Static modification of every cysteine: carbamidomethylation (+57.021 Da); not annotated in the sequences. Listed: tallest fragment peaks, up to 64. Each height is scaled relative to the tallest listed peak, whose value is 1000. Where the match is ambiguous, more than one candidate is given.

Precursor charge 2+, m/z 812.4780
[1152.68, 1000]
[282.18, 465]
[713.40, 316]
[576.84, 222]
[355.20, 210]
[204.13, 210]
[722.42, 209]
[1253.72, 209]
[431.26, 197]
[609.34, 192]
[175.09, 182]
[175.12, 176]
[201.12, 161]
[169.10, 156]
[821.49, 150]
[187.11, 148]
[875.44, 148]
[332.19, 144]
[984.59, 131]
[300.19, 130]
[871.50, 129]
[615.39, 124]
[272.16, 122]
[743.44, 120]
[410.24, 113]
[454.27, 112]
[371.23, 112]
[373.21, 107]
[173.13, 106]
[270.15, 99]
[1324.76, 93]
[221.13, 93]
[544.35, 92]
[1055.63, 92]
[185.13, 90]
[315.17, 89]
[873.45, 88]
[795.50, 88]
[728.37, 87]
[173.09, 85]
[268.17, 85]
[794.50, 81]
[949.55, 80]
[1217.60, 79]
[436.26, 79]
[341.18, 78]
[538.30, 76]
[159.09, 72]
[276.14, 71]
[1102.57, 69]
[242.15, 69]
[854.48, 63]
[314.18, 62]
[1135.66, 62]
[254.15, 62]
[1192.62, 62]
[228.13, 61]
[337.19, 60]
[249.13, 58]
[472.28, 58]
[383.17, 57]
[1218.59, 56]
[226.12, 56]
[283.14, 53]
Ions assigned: 204.13 = y2, 332.19 = y3, 431.26 = y4, 544.35 = y5, 615.39 = y6, 743.44 = y7, 871.50 = y8, 436.26 = y8^2, 984.59 = y9, 1055.63 = y10, 1152.68 = y11, 576.84 = y11^2, 1253.72 = y12, 1324.76 = y13, 187.11 = b2, 300.19 = b3, 371.23 = b4, 472.28 = b5, 314.18 = y3-H2O, 315.17 = y3-NH3, 854.48 = y8-NH3, 1135.66 = y11-NH3, 169.10 = b2-H2O, 282.18 = b3-H2O, 454.27 = b5-H2O, 173.09 = AT internal, 173.13 = SL-CO internal, 185.13 = LA internal, 201.12 = SL internal, 228.13 = VQ internal, 242.15 = LQ internal, 254.15 = SLA-H2O internal, 270.15 = ATP internal, 272.16 = SLA internal, 341.18 = ATPA internal, 373.21 = SLAT internal, 410.24 = PALQ internal, 538.30 = PALQQ internal, 609.34 = PALQQA internal
Candidates, best first:
#1 VSLATPALQQAIVQGK - firm, 99%
Mass error: +3.6 ppm
Explained intensity: 68%
Bonds covered: 13 of 15
Observed mass: 1622.941 Da

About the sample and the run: Sample species: Bombyx mori. Sample details: material: whole animal; time: pupa, day 3 post-pupation; stage: pupa. enzyme=trypsin. These are HCD spectra acquired on Orbitrap Exploris 480.